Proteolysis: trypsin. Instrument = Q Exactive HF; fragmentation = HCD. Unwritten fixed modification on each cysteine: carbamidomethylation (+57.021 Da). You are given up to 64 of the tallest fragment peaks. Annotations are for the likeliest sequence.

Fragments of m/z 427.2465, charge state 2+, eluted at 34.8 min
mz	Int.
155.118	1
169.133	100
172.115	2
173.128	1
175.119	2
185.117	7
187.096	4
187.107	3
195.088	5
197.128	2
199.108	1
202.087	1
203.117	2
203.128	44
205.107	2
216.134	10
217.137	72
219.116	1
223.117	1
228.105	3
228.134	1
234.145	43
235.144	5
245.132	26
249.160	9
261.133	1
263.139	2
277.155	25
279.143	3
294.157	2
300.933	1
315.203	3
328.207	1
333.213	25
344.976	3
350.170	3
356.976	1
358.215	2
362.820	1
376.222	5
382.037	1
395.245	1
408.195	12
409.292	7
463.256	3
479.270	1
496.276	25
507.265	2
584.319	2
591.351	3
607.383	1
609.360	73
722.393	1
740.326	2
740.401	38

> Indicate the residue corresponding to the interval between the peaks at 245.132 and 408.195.
Here the gap is 163.063, a match for tyrosine (Y) with its residue mass of 163.063.

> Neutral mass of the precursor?
Using (m/z − 1.00728) × 2, the mass is 852.478 Da.

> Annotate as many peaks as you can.
* 234.145 = y2+
* 333.213 = y3+
* 609.360 = y5+
* 740.401 = y6+
* 245.132 = b2+
* 408.195 = b3+
* 216.134 = y2-H2O+
* 315.203 = y3-H2O+
* 591.351 = y5-H2O+
* 722.393 = y6-H2O+
* 217.137 = a2+
* 187.107 = VS internal
* 249.160 = YL-CO internal
* 277.155 = YL internal
* 376.222 = YLV internal
* 463.256 = YLVS internal
* 507.265 = MYLV internal

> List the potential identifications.
LMYLVSK
Posterior probability: 90%